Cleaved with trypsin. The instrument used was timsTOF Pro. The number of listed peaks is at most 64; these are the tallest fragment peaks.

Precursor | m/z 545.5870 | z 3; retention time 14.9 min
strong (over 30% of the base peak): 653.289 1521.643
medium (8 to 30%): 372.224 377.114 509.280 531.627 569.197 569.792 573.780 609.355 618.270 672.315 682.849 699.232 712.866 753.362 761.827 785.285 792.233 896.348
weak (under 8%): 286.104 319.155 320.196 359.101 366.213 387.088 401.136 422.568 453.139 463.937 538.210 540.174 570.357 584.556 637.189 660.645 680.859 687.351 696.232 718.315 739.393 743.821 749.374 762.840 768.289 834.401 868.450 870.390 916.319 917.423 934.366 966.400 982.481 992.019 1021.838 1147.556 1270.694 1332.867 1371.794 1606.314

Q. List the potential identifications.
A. LSEC(+57.02)YDQMVHPQK (near certain, 99%)

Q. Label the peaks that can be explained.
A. 1521.643: y12, 653.289: y10^2, 509.280: y4, 372.224: y3, 896.348: b7, 377.114: int(SEC(+57.02)), 739.393: y6, 768.289: b6, 982.481: y8, 540.174: int(SEC(+57.02)Y), 359.101: int(SEC(+57.02)-H2O)

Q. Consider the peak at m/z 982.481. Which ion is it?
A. m/z 982.481 is y8: the last 8 residues (DQMVHPQK), charge 1+.

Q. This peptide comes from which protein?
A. AAA+ ATPase domain-containing protein (L914_01425, W2P5Z3), residues 53 to 65; the same sequence is also encoded elsewhere (other genes: 4).